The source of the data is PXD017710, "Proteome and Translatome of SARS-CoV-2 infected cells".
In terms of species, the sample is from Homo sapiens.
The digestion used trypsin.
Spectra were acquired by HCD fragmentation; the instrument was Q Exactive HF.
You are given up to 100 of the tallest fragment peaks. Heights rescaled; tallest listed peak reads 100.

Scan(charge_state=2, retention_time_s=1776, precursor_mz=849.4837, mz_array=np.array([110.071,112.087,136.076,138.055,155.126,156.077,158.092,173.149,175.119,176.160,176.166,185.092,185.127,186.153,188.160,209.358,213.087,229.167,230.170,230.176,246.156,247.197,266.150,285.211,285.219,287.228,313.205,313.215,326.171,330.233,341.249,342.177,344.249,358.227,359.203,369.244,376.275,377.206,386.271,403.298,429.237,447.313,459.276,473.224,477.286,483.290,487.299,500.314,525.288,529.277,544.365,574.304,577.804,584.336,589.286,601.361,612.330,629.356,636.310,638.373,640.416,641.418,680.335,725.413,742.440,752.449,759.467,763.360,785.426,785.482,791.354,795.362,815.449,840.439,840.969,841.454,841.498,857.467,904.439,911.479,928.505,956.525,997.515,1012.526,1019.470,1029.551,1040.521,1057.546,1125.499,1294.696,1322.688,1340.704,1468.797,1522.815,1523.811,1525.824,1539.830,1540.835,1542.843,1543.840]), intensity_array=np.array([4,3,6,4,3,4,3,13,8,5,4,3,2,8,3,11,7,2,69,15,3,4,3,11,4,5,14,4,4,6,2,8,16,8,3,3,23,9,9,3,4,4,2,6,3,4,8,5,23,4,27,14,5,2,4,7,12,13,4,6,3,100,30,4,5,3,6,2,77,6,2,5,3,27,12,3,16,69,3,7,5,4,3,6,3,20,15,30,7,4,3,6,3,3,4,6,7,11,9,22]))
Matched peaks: y4 641.418, b5 857.467, whole tag 230.170, b7 1057.546, y3 544.365, b5-17 840.439, y1 376.275, a7 1029.551, y6 841.498, b7-17 1040.521, b3 629.356, b3-17 612.330, precursor-17^2+ 840.969, b1 386.271, b6-17 911.479, a3 601.361, b8^2+ 577.804, b4 742.440, b6 928.505, b2 500.314, y2 447.313, b5^2+ 429.237, b2-17 483.290, b7^2+ 529.277, y7 956.525, a10 1294.696, b4-17 725.413, Imm-R-17 112.087, b10 1322.688, internal PPA 266.150, y5-18 752.449
Peptide: [TMT6plex]-RNEIDAEPPAK[TMT6plex]
Assignment confidence: 99%
Other contenders: none found
Mods: a TMT 6/10/11-plex tag on the N-terminus and a TMT 6/10/11-plex tag on K11; Formula: C68[13C]8H126N18[15N]2O23; Calculated mass: 1696.9514 Da; Error: +0.9 ppm; Matched intensity: 50%; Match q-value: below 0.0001; Species: Homo sapiens; Precursor neutral mass: 1696.953 Da; Residues whose order the peaks leave open: none